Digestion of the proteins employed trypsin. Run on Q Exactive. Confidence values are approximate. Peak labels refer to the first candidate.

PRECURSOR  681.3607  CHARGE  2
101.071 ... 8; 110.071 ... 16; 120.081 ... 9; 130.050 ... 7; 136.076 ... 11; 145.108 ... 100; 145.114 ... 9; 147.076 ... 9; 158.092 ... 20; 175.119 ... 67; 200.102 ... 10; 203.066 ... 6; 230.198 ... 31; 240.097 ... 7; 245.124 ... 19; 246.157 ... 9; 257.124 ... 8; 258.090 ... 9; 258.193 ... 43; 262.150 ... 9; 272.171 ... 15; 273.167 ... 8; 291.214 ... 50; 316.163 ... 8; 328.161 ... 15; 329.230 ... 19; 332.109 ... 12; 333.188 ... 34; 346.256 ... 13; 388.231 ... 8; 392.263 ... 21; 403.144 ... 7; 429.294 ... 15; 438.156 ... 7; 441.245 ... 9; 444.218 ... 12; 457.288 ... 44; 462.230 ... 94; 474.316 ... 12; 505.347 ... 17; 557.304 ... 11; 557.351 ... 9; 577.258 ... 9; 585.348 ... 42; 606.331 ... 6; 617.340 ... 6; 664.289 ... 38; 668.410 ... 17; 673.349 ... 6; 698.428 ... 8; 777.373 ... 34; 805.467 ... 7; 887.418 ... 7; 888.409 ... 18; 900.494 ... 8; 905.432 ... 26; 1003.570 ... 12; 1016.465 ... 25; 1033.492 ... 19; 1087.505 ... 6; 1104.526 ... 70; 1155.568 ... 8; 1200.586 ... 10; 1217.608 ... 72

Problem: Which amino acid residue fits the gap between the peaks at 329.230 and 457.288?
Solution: The spacing comes out at 128.058. That corresponds to glutamine (Q), residue mass 128.059.

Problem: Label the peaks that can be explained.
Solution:
* 101.071 = imm. Q
* 145.108 = whole tag
* 158.092 = y1-NH3
* 175.119 = y1
* 200.102 = internal AQ
* 203.066 = internal SD
* 230.198 = a1
* 245.124 = y2-NH3
* 257.124 = internal QQ
* 258.193 = b1
* 262.150 = y2
* 316.163 = y3-NH3
* 328.161 = internal AQQ
* 329.230 = b2
* 332.109 = internal SDE
* 333.188 = y3
* 403.144 = internal SDEA
* 429.294 = a3
* 441.245 = internal AQQI
* 444.218 = y4-H2O
* 457.288 = b3
* 462.230 = y4
* 557.351 = a4
* 577.258 = y5
* 585.348 = b4
* 664.289 = y6
* 698.428 = b5
* 777.373 = y7
* 887.418 = y8-H2O
* 888.409 = y8-NH3
* 900.494 = b7
* 905.432 = y8
* 1016.465 = y9-NH3
* 1033.492 = y9
* 1087.505 = y10-NH3
* 1104.526 = y10

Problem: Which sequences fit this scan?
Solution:
1. (+144.10)-LAQQISDEASR, probability 99%

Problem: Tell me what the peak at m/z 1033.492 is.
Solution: The ion at m/z 1033.492 is y9, corresponding to the last 9 residues (QQISDEASR), charge 1+.